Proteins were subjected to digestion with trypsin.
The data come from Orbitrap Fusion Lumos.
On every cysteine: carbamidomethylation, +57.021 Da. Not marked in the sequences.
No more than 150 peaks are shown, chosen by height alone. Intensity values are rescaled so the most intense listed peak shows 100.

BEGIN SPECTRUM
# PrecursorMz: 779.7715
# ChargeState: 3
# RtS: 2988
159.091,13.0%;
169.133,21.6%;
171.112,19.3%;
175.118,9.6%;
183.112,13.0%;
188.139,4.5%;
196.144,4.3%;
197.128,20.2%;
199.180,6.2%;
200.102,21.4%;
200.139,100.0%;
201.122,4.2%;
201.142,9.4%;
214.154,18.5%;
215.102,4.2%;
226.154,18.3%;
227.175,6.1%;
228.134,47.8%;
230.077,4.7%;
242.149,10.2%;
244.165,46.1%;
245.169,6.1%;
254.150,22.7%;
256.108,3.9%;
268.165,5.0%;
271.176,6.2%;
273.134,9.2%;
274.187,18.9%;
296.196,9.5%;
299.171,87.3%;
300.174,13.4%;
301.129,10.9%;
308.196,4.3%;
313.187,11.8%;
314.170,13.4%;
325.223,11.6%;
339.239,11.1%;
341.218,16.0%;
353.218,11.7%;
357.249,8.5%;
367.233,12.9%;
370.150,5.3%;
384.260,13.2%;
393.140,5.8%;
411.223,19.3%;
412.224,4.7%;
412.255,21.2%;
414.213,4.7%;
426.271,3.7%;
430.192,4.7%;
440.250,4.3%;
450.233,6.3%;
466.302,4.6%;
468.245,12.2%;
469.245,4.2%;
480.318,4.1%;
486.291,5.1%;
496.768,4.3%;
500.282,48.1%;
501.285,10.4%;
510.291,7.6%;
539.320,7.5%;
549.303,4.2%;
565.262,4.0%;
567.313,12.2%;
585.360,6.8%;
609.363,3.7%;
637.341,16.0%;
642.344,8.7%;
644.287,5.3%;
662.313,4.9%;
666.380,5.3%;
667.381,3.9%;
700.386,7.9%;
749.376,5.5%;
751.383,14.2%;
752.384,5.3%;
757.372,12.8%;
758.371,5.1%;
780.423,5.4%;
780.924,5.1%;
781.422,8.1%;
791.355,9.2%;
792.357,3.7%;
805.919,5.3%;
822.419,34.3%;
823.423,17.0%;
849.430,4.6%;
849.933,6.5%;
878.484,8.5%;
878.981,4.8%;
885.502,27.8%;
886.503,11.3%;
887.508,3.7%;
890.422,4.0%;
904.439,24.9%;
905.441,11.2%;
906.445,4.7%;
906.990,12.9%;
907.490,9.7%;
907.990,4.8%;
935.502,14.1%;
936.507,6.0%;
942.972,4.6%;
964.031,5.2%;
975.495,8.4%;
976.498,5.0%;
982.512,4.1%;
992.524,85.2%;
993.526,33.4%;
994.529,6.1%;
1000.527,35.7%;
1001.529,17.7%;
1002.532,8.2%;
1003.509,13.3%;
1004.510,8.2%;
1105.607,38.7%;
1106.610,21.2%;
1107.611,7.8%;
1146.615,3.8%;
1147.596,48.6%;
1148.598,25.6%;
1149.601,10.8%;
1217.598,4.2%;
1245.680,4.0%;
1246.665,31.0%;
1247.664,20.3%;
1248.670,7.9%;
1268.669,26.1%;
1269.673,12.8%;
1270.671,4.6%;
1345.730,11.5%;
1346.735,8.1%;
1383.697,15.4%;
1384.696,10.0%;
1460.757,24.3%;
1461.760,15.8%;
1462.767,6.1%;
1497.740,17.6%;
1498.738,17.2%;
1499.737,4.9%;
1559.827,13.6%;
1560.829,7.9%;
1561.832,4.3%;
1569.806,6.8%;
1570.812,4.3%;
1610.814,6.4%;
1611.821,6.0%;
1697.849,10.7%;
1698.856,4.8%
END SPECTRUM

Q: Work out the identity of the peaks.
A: y(2) +PK at 244.17; y(3) +L at 357.25; y(4) +E at 486.29; y(5) +V at 585.36; y(6) +D at 700.39; y(8) +GK at 885.50; y(9) +N(deam) at 1000.53; y(10) +F at 1147.60; y(11) +V at 1246.67; y(12) +V at 1345.73; y(13) +D at 1460.76; y(14) +V at 1559.83; y(16)²⁺ +PV at 878.48; y(17)²⁺ +G at 906.99; b(2) +VA at 171.11; b(3) +Q at 299.17; b(4) +I at 412.26; y(2)-H2O at 226.15; y(3)-H2O at 339.24; y(9)-H2O at 982.51; a(3) at 271.18; a(4) at 384.26; internal GPV at 254.15; internal IGP at 268.17; internal PVV at 296.20; internal AQI at 313.19; internal VVD at 314.17; internal GPVV at 353.22; internal IGPV at 367.23; internal PVVD at 411.22; internal AQII at 426.27; internal PVVDV at 510.29; internal PVVDVV at 609.36; y(2) 13C at 245.17; b(3) 13C at 300.17; internal PVVD 13C at 412.22; y(16)²⁺ 13C at 878.98; y(8) 13C at 886.50; y(8) 13C2 at 887.51; y(17)²⁺ 13C at 907.49; y(17)²⁺ 13C2 at 907.99; y(9) 13C at 1001.53; y(9) 13C2 at 1002.53; y(10) 13C at 1148.60; y(10) 13C2 at 1149.60; y(11) 13C at 1247.66; y(11) 13C2 at 1248.67; y(12) 13C at 1346.74; y(13) 13C at 1461.76; y(13) 13C2 at 1462.77; y(14) 13C at 1560.83; y(14) 13C2 at 1561.83

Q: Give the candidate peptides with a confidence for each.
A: VAQIIGPVVDVVFN(deam)GKDVELPK
Chance of being right: 0.99

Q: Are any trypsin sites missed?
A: The sequence shows 1: after K16.

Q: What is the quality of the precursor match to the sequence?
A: That is an error of -2.8 ppm, since the calculated m/z is 779.7737.

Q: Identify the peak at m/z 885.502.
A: m/z 885.502 is y(8): the last 8 residues (GKDVELPK), charge 1+.